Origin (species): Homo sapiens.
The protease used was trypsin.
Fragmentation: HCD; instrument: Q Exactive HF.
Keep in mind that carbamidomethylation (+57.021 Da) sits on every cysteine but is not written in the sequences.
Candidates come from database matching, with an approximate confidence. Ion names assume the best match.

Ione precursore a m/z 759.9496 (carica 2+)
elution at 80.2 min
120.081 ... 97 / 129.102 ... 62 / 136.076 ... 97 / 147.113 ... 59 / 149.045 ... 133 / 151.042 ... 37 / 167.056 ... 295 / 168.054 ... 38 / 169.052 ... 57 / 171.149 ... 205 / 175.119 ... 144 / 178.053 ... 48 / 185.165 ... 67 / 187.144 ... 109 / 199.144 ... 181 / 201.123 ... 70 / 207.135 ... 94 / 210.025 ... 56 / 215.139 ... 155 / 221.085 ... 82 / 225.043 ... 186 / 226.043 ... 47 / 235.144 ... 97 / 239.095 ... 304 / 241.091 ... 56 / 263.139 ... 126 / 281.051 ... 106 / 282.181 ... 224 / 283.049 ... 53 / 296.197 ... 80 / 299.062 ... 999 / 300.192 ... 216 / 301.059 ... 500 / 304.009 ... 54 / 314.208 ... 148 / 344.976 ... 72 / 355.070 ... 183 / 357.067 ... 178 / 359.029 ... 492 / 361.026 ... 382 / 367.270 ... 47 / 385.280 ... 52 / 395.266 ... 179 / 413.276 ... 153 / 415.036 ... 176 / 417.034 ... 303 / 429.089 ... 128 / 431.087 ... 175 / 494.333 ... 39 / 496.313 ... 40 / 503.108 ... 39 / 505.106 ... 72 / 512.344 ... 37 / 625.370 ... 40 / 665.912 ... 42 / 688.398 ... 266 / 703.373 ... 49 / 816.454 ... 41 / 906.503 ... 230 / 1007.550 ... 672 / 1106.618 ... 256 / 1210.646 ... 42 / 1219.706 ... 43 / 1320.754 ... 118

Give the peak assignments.
y1 +R at 175.119; y6 at 688.398; y8 +FA at 906.503; y9 +T at 1007.550; y10 +V at 1106.618; y11 +L at 1219.706; y12 +T at 1320.754; b2 +VV at 199.144; b3 +T at 300.192; b4 +L at 413.276; b5 +V at 512.344; b3-H2O at 282.181; b4-H2O at 395.266; b5-H2O at 494.333; a2 at 171.149; a4 at 385.280; int(VTL-H2O) at 296.197; int(VTL) at 314.208; immonium F at 120.081

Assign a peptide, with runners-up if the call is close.
VVTLVTFAGTLLER (confident, 99%)

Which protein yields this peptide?
Bcl-2-like protein 10 (BCL2L10, Q9HD36), residues 97 to 110.